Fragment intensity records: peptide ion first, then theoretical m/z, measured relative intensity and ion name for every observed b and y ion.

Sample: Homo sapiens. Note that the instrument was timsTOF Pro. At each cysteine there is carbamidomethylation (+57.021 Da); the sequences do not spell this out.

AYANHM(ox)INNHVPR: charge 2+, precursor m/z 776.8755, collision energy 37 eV
235.108|52.9 = b2
272.172|100.0 = y2
371.240|40.0 = y3
557.247|81.2 = b5
704.282|49.4 = b6
736.385|65.9 = y6
817.366|57.7 = b7
849.469|40.0 = y7
996.504|61.2 = y8
1045.452|50.6 = b9
1133.563|51.8 = y9
1247.606|32.9 = y10

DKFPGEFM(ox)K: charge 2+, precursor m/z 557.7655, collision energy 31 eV
244.129|38.4 = b2
294.148|54.1 = y2
391.198|66.7 = b3
441.217|63.5 = y3
488.250|37.7 = b4
545.272|27.1 = b5
627.281|70.5 = y5
674.314|24.5 = b6
724.333|100.0 = y6
871.402|30.8 = y7
968.418|6.9 = b8

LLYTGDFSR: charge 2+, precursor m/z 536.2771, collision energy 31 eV
227.175|12.6 = b2
262.151|10.0 = y2
409.219|29.7 = y3
524.246|35.6 = y4
581.268|56.5 = y5
682.315|100.0 = y6
810.403|17.4 = b7
845.379|92.6 = y7
958.463|25.0 = y8